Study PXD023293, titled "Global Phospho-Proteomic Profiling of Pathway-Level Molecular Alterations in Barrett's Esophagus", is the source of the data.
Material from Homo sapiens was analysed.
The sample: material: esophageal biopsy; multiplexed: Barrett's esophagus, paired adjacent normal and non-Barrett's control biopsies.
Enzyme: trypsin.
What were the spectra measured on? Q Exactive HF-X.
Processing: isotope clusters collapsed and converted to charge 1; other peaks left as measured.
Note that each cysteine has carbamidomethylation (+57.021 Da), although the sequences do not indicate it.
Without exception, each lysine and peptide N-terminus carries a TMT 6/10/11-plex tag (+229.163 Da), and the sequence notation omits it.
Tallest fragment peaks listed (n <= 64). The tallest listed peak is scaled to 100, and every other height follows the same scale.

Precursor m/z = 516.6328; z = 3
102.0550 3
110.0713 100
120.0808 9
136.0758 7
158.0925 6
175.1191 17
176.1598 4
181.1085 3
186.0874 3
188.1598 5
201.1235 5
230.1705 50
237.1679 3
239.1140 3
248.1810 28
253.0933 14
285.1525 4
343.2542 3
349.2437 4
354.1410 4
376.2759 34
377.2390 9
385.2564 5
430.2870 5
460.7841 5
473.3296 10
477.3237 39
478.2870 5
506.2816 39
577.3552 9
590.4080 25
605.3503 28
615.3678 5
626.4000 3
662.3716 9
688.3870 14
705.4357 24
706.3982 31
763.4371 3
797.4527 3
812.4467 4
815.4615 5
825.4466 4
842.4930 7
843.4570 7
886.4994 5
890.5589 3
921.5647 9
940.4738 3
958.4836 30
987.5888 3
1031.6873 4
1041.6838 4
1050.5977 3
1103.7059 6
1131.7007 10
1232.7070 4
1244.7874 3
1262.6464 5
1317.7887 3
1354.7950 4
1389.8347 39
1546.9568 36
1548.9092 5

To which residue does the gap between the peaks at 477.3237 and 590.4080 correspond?
The step is 113.0843; leucine or isoleucine (L/I) has residue mass 113.0841 and matches it.

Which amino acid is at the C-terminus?
Lysine (K).

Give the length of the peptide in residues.
Residue count: 9.

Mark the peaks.
376.2759 = y1 +K; 477.3237 = y2 +T; 590.4080 = y3 +I; 705.4357 = y4 +D; 842.4930 = y5 +H; 377.2390 = b1 +F; 506.2816 = b2 +E; 605.3503 = b3 +V; 706.3982 = b4 +T; 843.4570 = b5 +H; 958.4836 = b6 +D; 688.3870 = b4-H2O; 825.4466 = b5-H2O; 940.4738 = b6-H2O; 349.2437 = a1; 478.2870 = a2; 577.3552 = a3; 815.4615 = a5; 201.1235 = internal VT; 239.1140 = internal TH; 253.0933 = internal HD; 354.1410 = internal THD; 102.0550 = imm. E; 110.0713 = imm. H; 120.0808 = imm. F; 230.1705 = cleaved tag

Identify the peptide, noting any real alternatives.
FEVTHDITK
ID confidence: secure, 99%
Alternatives: nothing close

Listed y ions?
y1, y2, y3, y4 and y5.

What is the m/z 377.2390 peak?
For m/z 377.2390, the assignment is b1: the first residue (F), charge 1+.

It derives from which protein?
Catalase (CAT, P04040), residues 85 to 93.

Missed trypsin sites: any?
It has none.